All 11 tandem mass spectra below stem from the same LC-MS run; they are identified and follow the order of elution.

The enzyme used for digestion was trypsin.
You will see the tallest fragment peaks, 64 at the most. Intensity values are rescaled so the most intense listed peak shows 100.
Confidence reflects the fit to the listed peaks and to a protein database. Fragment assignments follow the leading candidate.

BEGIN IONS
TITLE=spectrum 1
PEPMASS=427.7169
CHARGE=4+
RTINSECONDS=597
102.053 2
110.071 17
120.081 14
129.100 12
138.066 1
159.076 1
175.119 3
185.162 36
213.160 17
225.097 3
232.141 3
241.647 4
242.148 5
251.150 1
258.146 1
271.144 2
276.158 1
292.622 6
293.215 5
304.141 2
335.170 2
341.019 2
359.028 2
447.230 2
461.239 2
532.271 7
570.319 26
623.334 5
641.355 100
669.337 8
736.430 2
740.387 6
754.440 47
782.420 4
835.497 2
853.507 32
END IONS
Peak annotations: 276.158 -> y2 +EK; 461.239 -> y4 +GQ; 532.271 -> y5 +A; 669.337 -> y6 +H; 335.170 -> y6^2; 782.420 -> y7 +L; 292.622 -> b5^2; 258.146 -> y2-H2O; 447.230 -> y8-NH3^2; 304.141 -> b3-H2O; 110.071 -> H immonium; 120.081 -> F immonium
ID: PSHFDTLQLHAGQEK
Estimated probability: 90%
Mass error: +0.5 ppm

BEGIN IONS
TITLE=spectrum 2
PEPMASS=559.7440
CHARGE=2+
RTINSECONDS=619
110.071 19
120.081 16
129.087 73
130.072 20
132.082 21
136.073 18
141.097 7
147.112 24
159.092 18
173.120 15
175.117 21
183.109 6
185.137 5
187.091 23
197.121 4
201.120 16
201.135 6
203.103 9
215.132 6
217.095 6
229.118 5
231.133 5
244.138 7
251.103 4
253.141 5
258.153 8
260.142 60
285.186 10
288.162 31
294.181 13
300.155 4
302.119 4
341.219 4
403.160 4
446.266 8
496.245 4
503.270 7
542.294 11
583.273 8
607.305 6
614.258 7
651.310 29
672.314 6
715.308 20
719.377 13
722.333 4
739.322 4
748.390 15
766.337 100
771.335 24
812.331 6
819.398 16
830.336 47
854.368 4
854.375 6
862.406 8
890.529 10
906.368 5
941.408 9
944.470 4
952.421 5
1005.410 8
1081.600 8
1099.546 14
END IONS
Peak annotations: 147.112 -> y1 +K; 294.181 -> y2 +F; 496.245 -> y4 +SD; 583.273 -> y5 +S; 771.335 -> y7 +GM; 1005.410 -> y9 +SM(ox); 201.120 -> b2 +LS; 854.375 -> y8-CH4SO; 941.408 -> y9-CH4SO; 120.081 -> F immonium
ID: LSM(ox)GMSSDFK
Estimated probability: 90%
Mass error: -4.4 ppm
Probable co-eluting peptide: TWDTYEM(ox)R (2+), giving 175.117 -> y1; 403.160 -> b3; 614.258 -> y4; 715.308 -> y5; 830.336 -> y6

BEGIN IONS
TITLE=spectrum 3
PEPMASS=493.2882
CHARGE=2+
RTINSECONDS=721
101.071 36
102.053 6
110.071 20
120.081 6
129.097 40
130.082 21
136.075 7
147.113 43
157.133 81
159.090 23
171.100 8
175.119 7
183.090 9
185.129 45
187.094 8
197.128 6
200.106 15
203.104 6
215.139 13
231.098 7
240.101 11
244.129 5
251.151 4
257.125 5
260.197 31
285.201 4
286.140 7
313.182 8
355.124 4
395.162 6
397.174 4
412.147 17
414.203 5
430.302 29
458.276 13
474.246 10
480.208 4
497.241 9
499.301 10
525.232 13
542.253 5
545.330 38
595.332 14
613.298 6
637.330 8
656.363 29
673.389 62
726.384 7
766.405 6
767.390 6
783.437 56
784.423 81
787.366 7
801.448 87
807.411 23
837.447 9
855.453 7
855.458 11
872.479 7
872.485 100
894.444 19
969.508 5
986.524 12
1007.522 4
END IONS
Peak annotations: 147.113 -> y1 +K; 260.197 -> y2 +L; 430.302 -> y4 +GL; 545.330 -> y5 +D; 673.389 -> y6 +Q; 801.448 -> y7 +Q; 872.485 -> y8 +A; 185.129 -> b2 +LA; 313.182 -> b3 +Q; 613.298 -> b6 +QDG; 726.384 -> b7 +L; 656.363 -> y6-NH3; 783.437 -> y7-H2O; 784.423 -> y7-NH3; 855.458 -> y8-NH3; 157.133 -> a2; 257.125 -> internal QQ; 286.140 -> internal DGL; 101.071 -> Q immonium
ID: LAQQDGLLK
Estimated probability: 99%
Mass error: +1.5 ppm

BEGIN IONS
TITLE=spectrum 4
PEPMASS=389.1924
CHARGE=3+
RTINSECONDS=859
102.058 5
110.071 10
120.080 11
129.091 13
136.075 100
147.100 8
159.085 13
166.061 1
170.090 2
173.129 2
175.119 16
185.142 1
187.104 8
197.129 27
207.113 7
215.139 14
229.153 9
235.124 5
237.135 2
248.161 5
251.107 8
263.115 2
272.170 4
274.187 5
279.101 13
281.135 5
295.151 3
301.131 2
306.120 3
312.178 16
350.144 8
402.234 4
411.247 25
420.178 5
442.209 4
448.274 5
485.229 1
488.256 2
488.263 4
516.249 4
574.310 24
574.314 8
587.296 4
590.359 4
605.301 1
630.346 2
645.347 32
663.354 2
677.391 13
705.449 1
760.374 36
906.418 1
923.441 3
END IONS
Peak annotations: 175.119 -> y1 +R; 312.178 -> y2 +H; 411.247 -> y3 +V; 574.310 -> y4 +Y; 645.347 -> y5 +A; 760.374 -> y6 +D; 923.441 -> y7 +Y; 295.151 -> y2-NH3; 906.418 -> y7-NH3; 215.139 -> a2; 237.135 -> internal VH; 110.071 -> H immonium; 136.075 -> Y immonium
ID: ELYDAYVHR
Estimated probability: 99%
Mass error: -0.9 ppm

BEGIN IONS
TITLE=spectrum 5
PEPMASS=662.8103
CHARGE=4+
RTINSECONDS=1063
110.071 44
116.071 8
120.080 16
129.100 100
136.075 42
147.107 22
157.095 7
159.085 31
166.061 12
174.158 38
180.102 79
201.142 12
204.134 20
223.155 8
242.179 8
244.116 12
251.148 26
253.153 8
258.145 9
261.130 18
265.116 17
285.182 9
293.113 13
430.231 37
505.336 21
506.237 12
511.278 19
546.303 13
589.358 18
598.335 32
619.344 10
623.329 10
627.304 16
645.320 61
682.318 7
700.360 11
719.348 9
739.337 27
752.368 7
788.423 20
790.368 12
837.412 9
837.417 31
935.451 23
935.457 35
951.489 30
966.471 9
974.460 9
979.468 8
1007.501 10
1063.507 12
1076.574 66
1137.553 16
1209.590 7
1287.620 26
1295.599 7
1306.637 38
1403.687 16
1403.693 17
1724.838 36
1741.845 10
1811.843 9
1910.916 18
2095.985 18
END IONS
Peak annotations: 204.134 -> y2 +GK; 430.231 -> y4 +PE; 682.318 -> y6 +HD; 739.337 -> y7 +G; 935.457 -> y9 +PV; 1063.507 -> y11 +GA; 1306.637 -> y14 +TAA; 1403.693 -> y15 +P; 1724.838 -> y18 +PSH; 1910.916 -> y19 +W; 2095.985 -> y21 +GQ; 261.130 -> b2 +LM(ox); 506.237 -> internal PVGHD; 110.071 -> H immonium; 136.075 -> Y immonium
ID: LM(ox)YEGQWPSHPTAAGAPVGHDPEGK
Estimated probability: 99%
Mass error: -0.2 ppm

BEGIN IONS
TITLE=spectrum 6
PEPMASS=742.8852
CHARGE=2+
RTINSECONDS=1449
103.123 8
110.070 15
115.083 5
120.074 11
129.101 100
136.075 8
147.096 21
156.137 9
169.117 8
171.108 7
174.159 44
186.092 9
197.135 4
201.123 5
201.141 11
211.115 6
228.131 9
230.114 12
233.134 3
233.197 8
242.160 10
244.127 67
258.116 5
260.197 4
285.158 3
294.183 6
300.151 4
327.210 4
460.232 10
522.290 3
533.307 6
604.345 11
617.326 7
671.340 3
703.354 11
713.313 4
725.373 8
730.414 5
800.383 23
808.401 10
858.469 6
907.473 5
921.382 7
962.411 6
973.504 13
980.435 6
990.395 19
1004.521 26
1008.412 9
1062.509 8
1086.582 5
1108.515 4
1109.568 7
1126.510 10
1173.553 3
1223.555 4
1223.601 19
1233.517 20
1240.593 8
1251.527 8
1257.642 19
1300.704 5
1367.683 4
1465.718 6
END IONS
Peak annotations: 260.197 -> y2 +LK; 617.326 -> y5 +NQD; 730.414 -> y6 +L; 858.469 -> y7 +Q; 973.504 -> y8 +D; 1086.582 -> y9 +L; 1257.642 -> y11 +GN; 228.131 -> b2 +VQ; 285.158 -> b3 +G; 129.101 -> y1-H2O; 1367.683 -> y12-H2O
ID: VQGNLDQLNQDLK
Estimated probability: 90%
Mass error: -4.9 ppm

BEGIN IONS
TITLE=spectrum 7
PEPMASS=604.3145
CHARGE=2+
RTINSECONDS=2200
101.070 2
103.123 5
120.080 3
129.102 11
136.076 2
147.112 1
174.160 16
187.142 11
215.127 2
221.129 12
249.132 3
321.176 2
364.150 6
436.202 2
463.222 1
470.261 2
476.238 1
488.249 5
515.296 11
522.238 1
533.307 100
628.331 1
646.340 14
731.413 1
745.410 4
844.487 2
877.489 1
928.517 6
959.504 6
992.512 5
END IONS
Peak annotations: 147.112 -> y1 +K; 321.176 -> y3 +SS; 436.202 -> y4 +D; 646.340 -> y6 +PL; 745.410 -> y7 +V; 844.487 -> y8 +V; 959.504 -> y9 +D; 364.150 -> b3 +TFD; 463.222 -> b4 +V; 129.102 -> y1-H2O; 628.331 -> y6-H2O; 221.129 -> a2; 120.080 -> F immonium
ID: TFDVVPLDSSK
Estimated probability: 99%
Mass error: +1.0 ppm

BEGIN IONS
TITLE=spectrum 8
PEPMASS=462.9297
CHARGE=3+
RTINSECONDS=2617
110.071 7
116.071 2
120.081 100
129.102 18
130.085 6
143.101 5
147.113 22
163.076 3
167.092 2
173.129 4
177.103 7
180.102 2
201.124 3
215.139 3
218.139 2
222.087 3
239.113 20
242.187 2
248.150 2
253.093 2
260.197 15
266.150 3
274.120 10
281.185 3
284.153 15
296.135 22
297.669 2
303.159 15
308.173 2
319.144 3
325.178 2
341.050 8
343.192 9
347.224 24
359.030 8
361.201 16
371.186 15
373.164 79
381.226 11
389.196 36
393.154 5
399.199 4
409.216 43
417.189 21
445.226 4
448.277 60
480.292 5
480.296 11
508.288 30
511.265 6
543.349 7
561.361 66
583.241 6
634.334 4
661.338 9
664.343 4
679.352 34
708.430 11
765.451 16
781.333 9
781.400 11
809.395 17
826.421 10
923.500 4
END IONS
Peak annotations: 147.113 -> y1 +K; 260.197 -> y2 +L; 448.277 -> y4 +TS; 561.361 -> y5 +L; 281.185 -> y5^2; 708.430 -> y6 +F; 765.451 -> y7 +G; 239.113 -> b2 +TH; 296.135 -> b3 +G; 409.216 -> b4 +L; 508.288 -> b5 +V; 679.352 -> b7 +NG; 826.421 -> b8 +F; 129.102 -> y1-H2O; 130.085 -> y1-NH3; 242.187 -> y2-H2O; 543.349 -> y5-H2O; 303.159 -> b6-NH3^2; 661.338 -> b7-H2O; 809.395 -> b8-NH3; 381.226 -> a4; 480.292 -> a5; 173.129 -> internal SL-CO; 201.124 -> internal SL; 215.139 -> internal LT; 308.173 -> internal HGL; 110.071 -> H immonium; 120.081 -> F immonium
ID: THGLVNGFLTSLK
Estimated probability: 99%
Mass error: +0.4 ppm

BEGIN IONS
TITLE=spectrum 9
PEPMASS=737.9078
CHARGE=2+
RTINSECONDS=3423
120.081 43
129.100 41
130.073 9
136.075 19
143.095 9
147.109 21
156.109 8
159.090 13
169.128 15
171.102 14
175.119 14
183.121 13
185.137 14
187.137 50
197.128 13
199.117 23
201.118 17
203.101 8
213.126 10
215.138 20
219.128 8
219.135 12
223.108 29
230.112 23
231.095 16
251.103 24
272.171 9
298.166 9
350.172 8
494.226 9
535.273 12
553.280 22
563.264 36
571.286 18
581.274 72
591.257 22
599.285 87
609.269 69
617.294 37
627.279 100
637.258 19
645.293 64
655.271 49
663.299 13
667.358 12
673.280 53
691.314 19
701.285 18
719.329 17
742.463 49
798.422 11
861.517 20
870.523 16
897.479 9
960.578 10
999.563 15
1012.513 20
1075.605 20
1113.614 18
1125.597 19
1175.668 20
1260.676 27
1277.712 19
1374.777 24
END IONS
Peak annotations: 175.119 -> y1 +R; 272.171 -> y2 +P; 742.463 -> y6; 870.523 -> y7 +Q; 999.563 -> y8 +E; 1113.614 -> y9 +N; 1260.676 -> y10 +F; 215.138 -> b2 +TI; 197.128 -> b2-H2O; 120.081 -> F immonium
ID: TIFNEQPLLFPR
Estimated probability: 90%
Mass error: +2.1 ppm

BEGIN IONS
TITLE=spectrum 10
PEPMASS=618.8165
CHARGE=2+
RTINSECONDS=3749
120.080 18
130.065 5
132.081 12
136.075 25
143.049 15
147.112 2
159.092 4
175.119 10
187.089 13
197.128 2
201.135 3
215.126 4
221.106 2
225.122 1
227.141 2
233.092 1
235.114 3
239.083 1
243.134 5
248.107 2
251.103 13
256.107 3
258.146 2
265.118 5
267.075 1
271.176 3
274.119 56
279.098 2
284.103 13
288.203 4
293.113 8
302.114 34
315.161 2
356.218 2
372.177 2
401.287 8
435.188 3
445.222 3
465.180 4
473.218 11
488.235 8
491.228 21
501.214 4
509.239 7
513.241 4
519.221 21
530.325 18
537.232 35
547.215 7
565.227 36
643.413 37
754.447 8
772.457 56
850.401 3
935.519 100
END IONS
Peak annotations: 175.119 -> y1 +R; 288.203 -> y2 +L; 401.287 -> y3 +L; 530.325 -> y4 +E; 643.413 -> y5 +I; 772.457 -> y6 +E; 935.519 -> y7 +Y; 302.114 -> b2 +DW; 465.180 -> b3 +Y; 271.176 -> y2-NH3; 754.447 -> y6-H2O; 284.103 -> b2-H2O; 274.119 -> a2; 225.122 -> internal EI-H2O; 243.134 -> internal EI; 265.118 -> internal YE-CO; 293.113 -> internal YE; 356.218 -> internal IEL; 372.177 -> internal EIE; 136.075 -> Y immonium; 159.092 -> W immonium
ID: DWYEIELLR
Estimated probability: 99%
Mass error: -0.2 ppm

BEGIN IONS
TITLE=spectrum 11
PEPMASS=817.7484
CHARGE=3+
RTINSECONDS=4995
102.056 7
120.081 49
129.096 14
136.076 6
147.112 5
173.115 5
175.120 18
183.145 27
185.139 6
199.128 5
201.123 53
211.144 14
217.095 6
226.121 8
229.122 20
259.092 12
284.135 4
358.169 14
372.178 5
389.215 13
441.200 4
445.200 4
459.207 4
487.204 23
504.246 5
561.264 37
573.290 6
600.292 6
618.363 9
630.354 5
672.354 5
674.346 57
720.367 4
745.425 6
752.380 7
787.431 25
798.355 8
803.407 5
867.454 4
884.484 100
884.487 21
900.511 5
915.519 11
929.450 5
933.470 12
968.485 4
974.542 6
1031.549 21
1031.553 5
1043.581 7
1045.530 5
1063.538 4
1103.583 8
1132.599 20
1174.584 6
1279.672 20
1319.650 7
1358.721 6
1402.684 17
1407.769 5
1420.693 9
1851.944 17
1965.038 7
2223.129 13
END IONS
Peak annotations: 175.120 -> y1 +R; 389.215 -> y3 +VD; 504.246 -> y4 +D; 561.264 -> y5 +G; 674.346 -> y6 +I; 787.431 -> y7 +I; 884.484 -> y8 +P; 1031.553 -> y9 +F; 1132.599 -> y10 +T; 1279.672 -> y11 +F; 1407.769 -> y12 +K; 1851.944 -> y16; 1965.038 -> y17 +I; 2223.129 -> y19 +EE; 229.122 -> b2 +DI; 487.204 -> b4 +EE; 600.292 -> b5 +I; 929.450 -> b8 +SEL; 1319.650 -> b11 +DKF; 1420.693 -> b12 +T; 867.454 -> y8-NH3; 798.355 -> b7-H2O; 1402.684 -> b12-H2O; 201.123 -> a2; 459.207 -> a4; 211.144 -> internal PI; 259.092 -> internal EE; 372.178 -> internal IEE; 102.056 -> E immonium; 120.081 -> F immonium
ID: DIEEISELDKFTFPIIGDVDR
Estimated probability: 99%
Mass error: +0.7 ppm